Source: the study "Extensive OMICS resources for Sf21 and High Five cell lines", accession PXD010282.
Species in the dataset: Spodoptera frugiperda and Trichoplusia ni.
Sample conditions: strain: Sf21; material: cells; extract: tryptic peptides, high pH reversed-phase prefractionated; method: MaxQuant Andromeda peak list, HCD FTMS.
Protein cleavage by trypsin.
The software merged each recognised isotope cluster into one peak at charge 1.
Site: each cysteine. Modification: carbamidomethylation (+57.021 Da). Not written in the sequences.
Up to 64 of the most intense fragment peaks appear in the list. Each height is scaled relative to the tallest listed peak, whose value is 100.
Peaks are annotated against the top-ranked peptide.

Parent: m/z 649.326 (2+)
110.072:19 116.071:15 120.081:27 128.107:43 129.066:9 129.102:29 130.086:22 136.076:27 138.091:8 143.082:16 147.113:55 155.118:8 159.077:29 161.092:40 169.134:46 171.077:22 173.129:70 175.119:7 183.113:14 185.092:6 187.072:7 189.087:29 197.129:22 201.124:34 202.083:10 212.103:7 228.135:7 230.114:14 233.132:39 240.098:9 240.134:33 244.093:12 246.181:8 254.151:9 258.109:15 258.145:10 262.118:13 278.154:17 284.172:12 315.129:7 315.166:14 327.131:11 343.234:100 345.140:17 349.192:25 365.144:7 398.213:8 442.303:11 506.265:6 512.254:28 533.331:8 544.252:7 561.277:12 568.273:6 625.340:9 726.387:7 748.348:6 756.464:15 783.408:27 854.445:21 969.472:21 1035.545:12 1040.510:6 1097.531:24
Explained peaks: y1 +K (147.11), y2 +M (278.15), y3 +A (349.19), y4 +Y (512.25), y5 +L (625.34), y6 +T (726.39), y7 +G (783.41), y8 +A (854.45), y9 +D (969.47), y10 +A (1040.51), y11 +G (1097.53), b2 +VT (201.12), b3 +G (258.15), y1-H2O (129.10), y1-NH3 (130.09), b2-H2O (183.11), b3-H2O (240.13), a2 (173.13), int. TGA-H2O (212.10), int. TGA (230.11), int. GAD (244.09), int. ADA (258.11), int. GADA (315.13), int. TGAD (345.14), imm. Y (136.08)
Peptide candidates:
  VTGADAGTLYAMK: 0.99
Modifications: none; Intensity explained: 45%; Bond coverage: 11 of 12; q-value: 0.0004; Precursor neutral mass: 1296.637 Da; Residues the ladder does not order: V1-T2